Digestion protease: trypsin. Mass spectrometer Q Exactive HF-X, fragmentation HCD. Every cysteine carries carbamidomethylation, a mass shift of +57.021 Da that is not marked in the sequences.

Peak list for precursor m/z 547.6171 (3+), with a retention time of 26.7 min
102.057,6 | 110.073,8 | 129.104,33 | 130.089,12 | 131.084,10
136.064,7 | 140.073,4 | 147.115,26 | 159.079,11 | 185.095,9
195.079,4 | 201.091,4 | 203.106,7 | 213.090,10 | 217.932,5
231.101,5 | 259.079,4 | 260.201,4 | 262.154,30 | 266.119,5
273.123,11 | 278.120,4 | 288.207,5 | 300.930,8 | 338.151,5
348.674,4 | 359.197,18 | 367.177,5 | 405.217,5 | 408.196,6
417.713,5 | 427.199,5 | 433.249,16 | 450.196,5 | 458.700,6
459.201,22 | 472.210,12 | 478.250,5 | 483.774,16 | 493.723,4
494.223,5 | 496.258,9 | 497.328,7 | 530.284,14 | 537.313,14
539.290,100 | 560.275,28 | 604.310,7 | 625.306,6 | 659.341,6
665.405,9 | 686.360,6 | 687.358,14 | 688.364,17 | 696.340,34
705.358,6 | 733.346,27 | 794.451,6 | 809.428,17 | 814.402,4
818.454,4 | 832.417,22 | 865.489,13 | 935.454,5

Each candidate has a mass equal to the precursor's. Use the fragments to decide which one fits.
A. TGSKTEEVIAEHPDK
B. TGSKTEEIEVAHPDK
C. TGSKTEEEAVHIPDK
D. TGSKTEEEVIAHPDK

A
How many b and y ions does each candidate match? 12 for A, 6 for B, 5 for C and 6 for D.

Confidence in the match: 99%
Annotated peaks: 102.057 (Imm-E), 110.073 (Imm-H), 129.104 (y1-H2O), 130.089 (y1-NH3), 131.084 (a2), 147.115 (y1), 159.079 (b2), 338.151 (internal-AEH), 348.674 (y6²⁺), 359.197 (y3), 367.177 (b7²⁺), 405.217 (y7²⁺), 408.196 (b8-NH3²⁺), 478.250 (y4-H2O), 496.258 (y4), 625.306 (y5), 696.340 (y6), 733.346 (b7), 809.428 (y7), 814.402 (b8-H2O), 832.417 (b8)
Likely interfering peptide: ETAEKYNLK, 2+, precursor 548.30. Ions: 231.101 (b2), 260.201 (y2), 537.313 (y4), 665.405 (y5), 794.451 (y6), 865.489 (y7)